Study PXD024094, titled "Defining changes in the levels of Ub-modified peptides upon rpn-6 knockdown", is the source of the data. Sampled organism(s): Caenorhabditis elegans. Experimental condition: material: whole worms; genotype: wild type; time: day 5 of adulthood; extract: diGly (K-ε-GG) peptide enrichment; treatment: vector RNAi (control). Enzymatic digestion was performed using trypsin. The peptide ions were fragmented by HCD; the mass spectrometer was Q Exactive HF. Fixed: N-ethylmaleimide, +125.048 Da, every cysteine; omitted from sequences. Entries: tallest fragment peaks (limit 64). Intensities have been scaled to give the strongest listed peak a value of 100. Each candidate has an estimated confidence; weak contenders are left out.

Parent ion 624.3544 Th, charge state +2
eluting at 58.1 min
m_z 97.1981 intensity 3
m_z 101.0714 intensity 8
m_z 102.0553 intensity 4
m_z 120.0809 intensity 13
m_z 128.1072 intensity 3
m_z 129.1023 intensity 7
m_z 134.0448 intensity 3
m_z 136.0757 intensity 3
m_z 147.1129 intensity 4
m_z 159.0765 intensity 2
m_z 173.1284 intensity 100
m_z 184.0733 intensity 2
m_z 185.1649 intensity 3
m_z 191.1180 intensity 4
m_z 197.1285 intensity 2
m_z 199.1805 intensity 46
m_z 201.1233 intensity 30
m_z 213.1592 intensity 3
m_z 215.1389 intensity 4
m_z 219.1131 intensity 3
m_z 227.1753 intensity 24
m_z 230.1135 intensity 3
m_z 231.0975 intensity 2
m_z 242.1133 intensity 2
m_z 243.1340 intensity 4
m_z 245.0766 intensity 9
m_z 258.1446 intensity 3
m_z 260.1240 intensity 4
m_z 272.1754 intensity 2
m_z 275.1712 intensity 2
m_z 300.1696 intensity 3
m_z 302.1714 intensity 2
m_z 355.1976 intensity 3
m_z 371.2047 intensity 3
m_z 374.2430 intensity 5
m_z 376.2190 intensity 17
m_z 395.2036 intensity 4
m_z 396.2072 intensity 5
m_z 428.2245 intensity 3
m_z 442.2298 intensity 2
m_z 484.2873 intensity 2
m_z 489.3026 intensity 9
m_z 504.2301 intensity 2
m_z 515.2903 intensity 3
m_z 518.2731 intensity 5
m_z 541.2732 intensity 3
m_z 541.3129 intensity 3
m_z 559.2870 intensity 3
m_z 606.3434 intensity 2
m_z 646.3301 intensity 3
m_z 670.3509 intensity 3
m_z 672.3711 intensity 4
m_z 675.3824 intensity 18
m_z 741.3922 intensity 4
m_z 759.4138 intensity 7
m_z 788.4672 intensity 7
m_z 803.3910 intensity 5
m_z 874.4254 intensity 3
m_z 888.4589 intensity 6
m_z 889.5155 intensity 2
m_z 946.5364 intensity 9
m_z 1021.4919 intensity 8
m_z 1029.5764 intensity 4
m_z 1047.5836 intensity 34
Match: TVTGTIWITQK
Match probability: 0.99
Formula: C57H94N14O17
Calculated mass: 1246.6921 Da
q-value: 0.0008
Source protein: Superoxide dismutase [Cu-Zn] (sod-1, P34697)
Measured neutral mass: 1246.694 Da
Termini: one end was not made by the enzyme
Annotated peaks: 101.0714 = Q immonium, 129.1023 = y1-H2O, 147.1129 = y1, 159.0765 = internal TG, 173.1284 = a2, 197.1285 = internal TI-H2O, 201.1233 = b2, 215.1389 = internal TI, 230.1135 = internal TQ, 242.1133 = internal TGT-H2O, 258.1446 = y2-NH3, 260.1240 = internal TGT, 272.1754 = internal IW-CO, 275.1712 = y2, 300.1696 = internal IW, 302.1714 = b3, 376.2190 = y3, 442.2298 = b5-H2O, 489.3026 = y4, 515.2903 = y9-H2O++, 675.3824 = y5, 741.3922 = b7-H2O, 788.4672 = y6, 889.5155 = y7, 946.5364 = y8, 1029.5764 = y9-H2O, 1047.5836 = y9